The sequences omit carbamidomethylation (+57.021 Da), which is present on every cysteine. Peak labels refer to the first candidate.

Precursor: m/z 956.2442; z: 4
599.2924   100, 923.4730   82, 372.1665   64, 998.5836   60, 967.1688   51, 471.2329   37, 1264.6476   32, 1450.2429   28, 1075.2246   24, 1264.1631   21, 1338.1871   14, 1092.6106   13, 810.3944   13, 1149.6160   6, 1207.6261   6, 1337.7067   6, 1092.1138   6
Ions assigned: 998.58 [y_9], 1092.11 [y_20(2+)], 1149.62 [y_21(2+) +D], 1264.16 [y_23(2+) +ND], 1337.71 [y_24(2+) +F], 1450.24 [y_26(2+) +PQ], 967.17 [y_26(3+)], 1075.22 [y_29(3+) +PNL], 372.17 [b_3 +SHF], 471.23 [b_4 +V], 599.29 [b_5 +Q], 810.39 [b_7 +PN], 923.47 [b_8 +L], 1092.61 [y_20(2+) M+1]
Match: SHFVQPNLPQFNDDGGDENKPFLVKPDSLLVNLK, 90%
Modifications: none; Elemental formula: C173H265N45O53; Intensity explained: 91%; Bond coverage: 10 of 33; Observed mass: 3820.948 Da; Residues whose order the peaks leave open: S1-F3, P6-N7, P9-Q10, N12-D13, G15-K25, P26-K34

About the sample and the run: The biological source of the sample is Pseudomonas putida KT2440. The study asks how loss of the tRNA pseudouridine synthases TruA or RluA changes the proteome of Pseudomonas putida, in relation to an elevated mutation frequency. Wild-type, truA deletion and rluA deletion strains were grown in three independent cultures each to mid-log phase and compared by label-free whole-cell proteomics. Conditions of this sample: strain: PaW85 (KT2440 isogenic); material: whole cells; genotype: truA deletion; medium: M9 glucose + casamino acids; time: mid-log phase. The sample was digested using trypsin. The instrument was LTQ Orbitrap XL.